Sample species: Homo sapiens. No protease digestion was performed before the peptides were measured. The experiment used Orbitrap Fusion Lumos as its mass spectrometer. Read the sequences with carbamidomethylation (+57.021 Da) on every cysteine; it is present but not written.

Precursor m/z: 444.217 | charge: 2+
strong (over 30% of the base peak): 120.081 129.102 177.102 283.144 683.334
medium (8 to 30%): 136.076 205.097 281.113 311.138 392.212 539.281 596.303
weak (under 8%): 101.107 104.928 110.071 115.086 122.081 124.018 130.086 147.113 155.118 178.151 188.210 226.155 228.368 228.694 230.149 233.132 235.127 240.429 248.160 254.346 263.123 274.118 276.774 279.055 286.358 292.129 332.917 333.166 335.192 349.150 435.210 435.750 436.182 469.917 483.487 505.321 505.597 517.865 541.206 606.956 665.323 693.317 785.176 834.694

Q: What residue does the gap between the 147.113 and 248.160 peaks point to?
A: Spacing 101.047 -> threonine (T), residue mass 101.048.

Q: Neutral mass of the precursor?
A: Take the m/z, subtract 1.00728, multiply what remains by 2, and you get 886.419 Da.

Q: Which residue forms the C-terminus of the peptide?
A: Residue: lysine (K).

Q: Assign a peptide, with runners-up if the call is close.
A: GFSGFGSTK - 99%

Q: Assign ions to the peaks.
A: 683.334 = y(7), 177.102 = a(2), 120.081 = Imm-F, 129.102 = y(1)-H2O, 596.303 = y(6), 205.097 = b(2), 392.212 = y(4), 539.281 = y(5), 665.323 = y(7)-H2O, 248.160 = y(2), 335.192 = y(3), 292.129 = b(3), 147.113 = y(1), 435.210 = precursor-H2O++, 333.166 = y(7)-H2O++, 349.150 = b(4), 274.118 = b(3)-H2O, 230.149 = y(2)-H2O, 130.086 = y(1)-NH3, 101.107 = Imm-K

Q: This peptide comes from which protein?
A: Zinc finger matrin-type protein 2 (ZMAT2, Q96NC0), residues 188 to 196.